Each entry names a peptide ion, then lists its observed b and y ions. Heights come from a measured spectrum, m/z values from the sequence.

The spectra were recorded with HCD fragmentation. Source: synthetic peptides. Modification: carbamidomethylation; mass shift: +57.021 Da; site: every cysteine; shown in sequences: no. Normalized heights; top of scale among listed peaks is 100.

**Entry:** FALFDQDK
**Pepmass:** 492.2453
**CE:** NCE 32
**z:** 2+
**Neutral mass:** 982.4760
peak_mz,relative abundance,label
147.113,6.0,y1
219.113,100.0,b2
262.140,18.0,y2
326.650,1.0,y5^2+
332.197,9.0,b3
383.193,5.0,y6^2+
390.198,26.0,y3
505.225,53.0,y4
652.294,90.0,y5
765.378,94.0,y6
836.415,40.0,y7

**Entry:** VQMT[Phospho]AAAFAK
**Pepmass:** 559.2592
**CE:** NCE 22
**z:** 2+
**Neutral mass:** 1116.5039
peak_mz,relative abundance,label
147.113,9.0,y1
218.150,7.0,y2
228.134,81.0,b2
359.175,8.0,b3
365.218,7.0,y3
436.255,14.0,y4
445.696,5.0,y8^2+
507.293,19.0,y5
509.725,29.0,y9^2+
578.330,11.0,y6
611.226,3.0,b5
682.263,3.0,b6
753.300,2.0,b7
759.344,13.0,y7
890.384,100.0,y8

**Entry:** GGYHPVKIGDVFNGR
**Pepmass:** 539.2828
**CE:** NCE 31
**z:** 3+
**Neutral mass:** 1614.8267
peak_mz,relative abundance,label
175.119,8.9,y1
232.140,5.4,y2
278.114,1.8,b3
296.664,3.6,y5^2+
346.183,19.6,y3
415.172,48.2,b4
426.740,10.7,b8^2+
455.251,5.4,b9^2+
493.252,62.5,y4
503.277,41.1,y9^2+
512.225,3.6,b5
512.764,16.1,b10^2+
552.812,10.7,y10^2+
562.298,5.4,b11^2+
592.320,48.2,y5
601.338,100.0,y11^2+
611.294,19.6,b6
635.833,1.8,b12^2+
669.867,12.5,y12^2+
707.347,26.8,y6
739.389,26.8,b7
751.399,5.4,y13^2+
764.369,98.2,y7
852.473,1.8,b8
877.453,41.1,y8
909.494,1.8,b9
1005.548,17.9,y9
1104.616,1.8,y10

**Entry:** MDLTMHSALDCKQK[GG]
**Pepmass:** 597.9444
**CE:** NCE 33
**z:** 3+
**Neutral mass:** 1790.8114
peak_mz,relative abundance,label
247.075,75.0,b2
261.156,8.0,y1
461.206,4.0,b4
517.309,16.0,y3
600.793,74.0,y9^2+
666.313,21.0,y10^2+
677.340,55.0,y4
716.837,39.0,y11^2+
729.306,5.0,b6
773.379,61.0,y12^2+
792.367,61.0,y5
830.893,100.0,y13^2+
905.451,41.0,y6
976.488,45.0,y7
1063.520,92.0,y8
1200.579,32.0,y9
1331.620,6.0,y10